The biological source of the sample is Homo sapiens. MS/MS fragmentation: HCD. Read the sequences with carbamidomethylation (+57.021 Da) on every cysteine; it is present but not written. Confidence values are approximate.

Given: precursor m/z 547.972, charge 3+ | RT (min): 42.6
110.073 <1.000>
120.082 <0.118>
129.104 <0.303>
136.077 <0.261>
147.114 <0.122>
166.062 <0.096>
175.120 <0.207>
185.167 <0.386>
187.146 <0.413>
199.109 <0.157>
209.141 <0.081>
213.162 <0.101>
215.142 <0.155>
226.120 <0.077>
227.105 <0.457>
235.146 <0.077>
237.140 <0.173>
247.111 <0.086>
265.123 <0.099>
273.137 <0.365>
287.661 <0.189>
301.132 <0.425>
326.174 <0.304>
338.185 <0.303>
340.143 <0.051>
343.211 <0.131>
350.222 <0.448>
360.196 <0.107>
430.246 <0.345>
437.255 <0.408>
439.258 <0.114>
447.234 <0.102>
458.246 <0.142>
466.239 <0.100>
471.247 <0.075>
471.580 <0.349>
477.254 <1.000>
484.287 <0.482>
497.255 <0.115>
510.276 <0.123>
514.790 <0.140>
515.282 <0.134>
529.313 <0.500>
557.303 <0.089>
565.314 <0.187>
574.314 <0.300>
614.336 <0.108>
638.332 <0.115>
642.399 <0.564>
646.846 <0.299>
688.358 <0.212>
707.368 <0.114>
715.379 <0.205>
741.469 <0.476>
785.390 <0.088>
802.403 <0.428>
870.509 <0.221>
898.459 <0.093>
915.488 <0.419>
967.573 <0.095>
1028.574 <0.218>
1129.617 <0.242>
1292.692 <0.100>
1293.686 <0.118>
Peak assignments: y1 (175.120) | y2 (338.185) | y3 (437.255) | y4 (574.314) | y4++ (287.661) | y5 (688.358) | y6 (802.403) | y7 (915.488) | y7++ (458.246) | y8 (1028.574) | y8++ (514.790) | y9 (1129.617) | y9++ (565.314) | y10 (1292.692) | y10++ (646.846) | y11++ (715.379) | y11+++ (477.254) | y12+++ (510.276) | b2 (213.162) | b3 (350.222) | b5 (614.336) | y7-NH3 (898.459) | y10-NH3++ (638.332) | a2 (185.167) | int TI-CO (187.146) | int TI (215.142) | int YT-H2O (247.111) | int YT (265.123) | int HY-CO (273.137) | int HY (301.132) | imm H (110.073) | imm Y (136.077) | y10 isotope (1293.686)
Call: IVHYTILNNHVYR, probability 99%
Modifications: none | Molecular formula: C76H116N22O19 | Theoretical neutral mass: 1640.8787 Da | Explained intensity: 60%